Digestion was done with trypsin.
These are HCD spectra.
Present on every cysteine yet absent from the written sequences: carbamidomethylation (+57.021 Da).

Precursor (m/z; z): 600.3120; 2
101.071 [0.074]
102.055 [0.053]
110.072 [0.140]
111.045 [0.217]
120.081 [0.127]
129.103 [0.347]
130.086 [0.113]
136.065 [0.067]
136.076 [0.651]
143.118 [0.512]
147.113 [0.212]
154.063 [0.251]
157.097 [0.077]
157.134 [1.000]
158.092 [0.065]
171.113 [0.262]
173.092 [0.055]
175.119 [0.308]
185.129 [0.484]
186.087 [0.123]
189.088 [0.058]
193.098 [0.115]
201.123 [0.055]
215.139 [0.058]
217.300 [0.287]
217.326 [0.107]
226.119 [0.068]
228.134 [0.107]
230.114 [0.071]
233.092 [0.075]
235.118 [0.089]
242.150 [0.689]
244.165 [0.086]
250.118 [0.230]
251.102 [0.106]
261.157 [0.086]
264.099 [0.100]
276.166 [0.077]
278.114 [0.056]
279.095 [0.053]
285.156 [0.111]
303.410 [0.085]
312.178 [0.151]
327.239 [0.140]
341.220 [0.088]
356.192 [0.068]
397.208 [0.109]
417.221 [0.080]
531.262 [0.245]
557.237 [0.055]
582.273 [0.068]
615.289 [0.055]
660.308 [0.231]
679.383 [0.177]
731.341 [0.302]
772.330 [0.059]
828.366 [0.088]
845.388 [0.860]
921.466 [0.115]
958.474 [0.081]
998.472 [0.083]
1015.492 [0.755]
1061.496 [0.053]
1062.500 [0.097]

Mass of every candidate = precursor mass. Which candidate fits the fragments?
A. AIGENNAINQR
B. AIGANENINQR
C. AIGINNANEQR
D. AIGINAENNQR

Chosen: D (AIGINAENNQR). Matched b and y ions by option: 6 for A, 6 for B, 7 for C and 10 for D.

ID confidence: 99%
Fragment matches: Q immonium 101.071; E immonium 102.055; internal IG-CO 143.118; a2+ 157.134; y1-NH3+ 158.092; internal IG 171.113; y1+ 175.119; b2+ 185.129; internal NA 186.087; internal IN 228.134; b3+ 242.150; internal GIN 285.156; internal GINA 356.192; y3+ 417.221; y4+ 531.262; y5+ 660.308; y6+ 731.341; y7-NH3+ 828.366; y7+ 845.388; y8+ 958.474; y9-NH3+ 998.472; y9+ 1015.492